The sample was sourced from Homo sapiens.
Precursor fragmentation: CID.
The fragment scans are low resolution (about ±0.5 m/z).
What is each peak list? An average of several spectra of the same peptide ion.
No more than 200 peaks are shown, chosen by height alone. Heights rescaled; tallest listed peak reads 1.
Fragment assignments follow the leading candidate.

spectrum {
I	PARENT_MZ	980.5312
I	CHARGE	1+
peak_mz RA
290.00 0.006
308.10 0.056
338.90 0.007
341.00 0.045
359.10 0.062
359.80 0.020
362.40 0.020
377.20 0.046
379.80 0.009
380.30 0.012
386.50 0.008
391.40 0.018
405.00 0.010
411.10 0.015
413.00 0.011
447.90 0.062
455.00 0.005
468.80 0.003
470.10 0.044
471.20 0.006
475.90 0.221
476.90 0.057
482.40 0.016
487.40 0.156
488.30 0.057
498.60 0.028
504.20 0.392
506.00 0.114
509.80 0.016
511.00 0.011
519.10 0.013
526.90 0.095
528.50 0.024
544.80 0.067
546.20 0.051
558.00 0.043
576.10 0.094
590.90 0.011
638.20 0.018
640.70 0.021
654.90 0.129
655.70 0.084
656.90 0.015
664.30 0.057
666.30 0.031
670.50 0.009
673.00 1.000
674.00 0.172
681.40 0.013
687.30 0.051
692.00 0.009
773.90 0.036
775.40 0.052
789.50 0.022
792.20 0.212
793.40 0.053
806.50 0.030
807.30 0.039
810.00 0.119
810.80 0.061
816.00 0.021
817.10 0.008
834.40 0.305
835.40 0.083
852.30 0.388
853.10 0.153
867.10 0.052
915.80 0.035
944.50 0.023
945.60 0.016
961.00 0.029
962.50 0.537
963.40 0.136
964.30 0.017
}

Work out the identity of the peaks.
y6 (673.00) | prec-H2O (962.50) | b8 (834.40) | b5 (475.90) | y6 M+1 (674.00) | y7 (810.00) | y5 (576.10) | b8 M+1 (835.40) | b5 M+1 (476.90)

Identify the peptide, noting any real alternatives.
IGHPAPNFK (very strong, 99%)

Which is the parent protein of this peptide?
Peroxiredoxin-1 (PRDX1, Q06830), residues 8 to 16.

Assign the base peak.
m/z 673.00 is due to y6, that is, the last 6 residues (PAPNFK), charge 1+.

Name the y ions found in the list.
y5, y6 and y7.